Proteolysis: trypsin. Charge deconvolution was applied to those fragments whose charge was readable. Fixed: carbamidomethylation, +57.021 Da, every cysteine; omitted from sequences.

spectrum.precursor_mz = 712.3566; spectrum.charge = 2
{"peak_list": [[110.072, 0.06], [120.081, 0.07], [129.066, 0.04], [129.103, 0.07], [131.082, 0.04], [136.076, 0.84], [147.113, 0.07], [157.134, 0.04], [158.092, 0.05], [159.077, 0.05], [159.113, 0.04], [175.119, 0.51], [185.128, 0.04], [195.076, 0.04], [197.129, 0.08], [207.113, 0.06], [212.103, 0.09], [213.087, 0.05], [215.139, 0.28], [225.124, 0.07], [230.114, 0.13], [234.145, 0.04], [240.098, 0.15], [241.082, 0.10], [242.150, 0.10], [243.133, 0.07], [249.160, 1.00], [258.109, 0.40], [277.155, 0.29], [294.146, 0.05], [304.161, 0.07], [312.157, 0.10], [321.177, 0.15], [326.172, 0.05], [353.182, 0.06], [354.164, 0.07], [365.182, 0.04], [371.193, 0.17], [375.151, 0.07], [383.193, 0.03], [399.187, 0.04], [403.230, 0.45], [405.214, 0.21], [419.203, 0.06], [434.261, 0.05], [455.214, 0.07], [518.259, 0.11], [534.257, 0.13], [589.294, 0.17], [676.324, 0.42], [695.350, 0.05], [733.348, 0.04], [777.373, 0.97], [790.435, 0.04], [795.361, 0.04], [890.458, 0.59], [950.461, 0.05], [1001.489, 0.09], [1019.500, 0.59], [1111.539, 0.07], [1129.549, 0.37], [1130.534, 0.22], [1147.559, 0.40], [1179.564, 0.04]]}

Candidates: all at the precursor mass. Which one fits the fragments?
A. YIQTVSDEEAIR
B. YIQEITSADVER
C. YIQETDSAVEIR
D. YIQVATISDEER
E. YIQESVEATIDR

Best fit: B
For the b and y ions, the match counts are 5 for A, 13 for B, 7 for C, 6 for D and 8 for E.

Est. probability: 0.99
Explained peaks: 249.160 a(2); 777.373 y(7); 136.076 imm. Y; 1019.500 y(9); 890.458 y(8); 175.119 y(1); 403.230 y(3); 676.324 y(6); 1147.559 y(10); 258.109 int. QE; 1129.549 y(10)-H2O; 277.155 b(2); 215.139 int. IT; 1130.534 y(10)-NH3; 405.214 b(3); 589.294 y(5); 371.193 int. IQE; 240.098 int. QE-H2O; 534.257 b(4); 230.114 int. QE-CO; 518.259 y(4); 242.150 int. IQ; 1001.489 y(9)-H2O; 197.129 int. IT-H2O; 225.124 int. EI-H2O; 375.151 int. TSAD; 243.133 int. EI; 304.161 y(2); 353.182 int. IQE-H2O; 159.077 int. SA; 158.092 y(1)-NH3; 131.082 int. SA-CO